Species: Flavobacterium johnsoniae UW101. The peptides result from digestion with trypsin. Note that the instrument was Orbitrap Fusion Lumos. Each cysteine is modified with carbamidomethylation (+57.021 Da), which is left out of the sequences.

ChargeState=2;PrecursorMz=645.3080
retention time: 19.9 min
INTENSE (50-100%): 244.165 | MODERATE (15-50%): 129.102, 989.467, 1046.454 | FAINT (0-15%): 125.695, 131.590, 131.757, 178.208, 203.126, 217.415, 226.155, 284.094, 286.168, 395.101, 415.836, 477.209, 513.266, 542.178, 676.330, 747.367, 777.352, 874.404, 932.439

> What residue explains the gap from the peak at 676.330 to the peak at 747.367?
The gap comes to 71.037. The residue that fits is alanine (A), residue mass 71.037.

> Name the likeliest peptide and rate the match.
#1 GDKGANAYGPDPK (0.99)

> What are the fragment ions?
y(1)-H2O	129.102
y(2)-H2O	226.155
y(2)	244.165
y(5)	513.266
y(6)	676.330
y(7)	747.367
b(8)	777.352
y(9)	932.439
y(10)	989.467
b(11)	1046.454

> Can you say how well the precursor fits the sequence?
m/z calculated: 645.3097. Resulting error: -2.6 ppm.

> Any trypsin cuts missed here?
The number of missed sites is 1: after K3.

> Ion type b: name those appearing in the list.
b8 and b11.